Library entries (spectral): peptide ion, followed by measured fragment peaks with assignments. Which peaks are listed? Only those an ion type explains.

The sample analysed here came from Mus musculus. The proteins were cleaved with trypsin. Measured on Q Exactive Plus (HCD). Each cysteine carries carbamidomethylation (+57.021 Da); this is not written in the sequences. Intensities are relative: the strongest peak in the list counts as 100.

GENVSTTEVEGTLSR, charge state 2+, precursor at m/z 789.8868
159.076 12 a2
175.119 11 y1
186.124 22 int. NV-CO
187.071 24 b2
201.123 4 int. LS
214.118 9 int. NV
244.092 5 int. EN
262.150 5 y2
283.104 5 b3-H2O
301.114 52 b3
330.165 6 int. TEV
372.187 20 a4
400.183 12 b4
533.305 22 y5
662.349 22 y6
761.416 26 y7
890.458 25 y8
991.504 38 y9
1092.552 38 y10
1161.566 8 y11-H2O
1179.583 100 y11
1278.649 10 y12
Match confidence: very high

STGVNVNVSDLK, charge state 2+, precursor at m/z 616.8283
86.097 94 imm L/I
87.056 10 imm N
129.102 100 y1-H2O
130.086 21 y1-NH3
147.113 36 y1
157.097 10 int. GV
161.092 34 a2
171.076 23 b2-H2O
186.123 14 int. VN-CO
189.087 30 b2
214.118 23 int. VN
228.097 63 b3-H2O
246.108 28 b3
258.144 12 int. TGV
260.196 35 y2
271.140 10 int. GVN
328.160 11 int. NVN
375.224 9 y3
416.177 13 int. NVSD
442.190 8 b5-NH3
462.256 34 y4
561.326 17 y5
675.367 59 y6
774.435 30 y7
871.452 13 y8-NH3
888.476 76 y8
987.550 9 y9
1044.567 37 y10
Match confidence: very high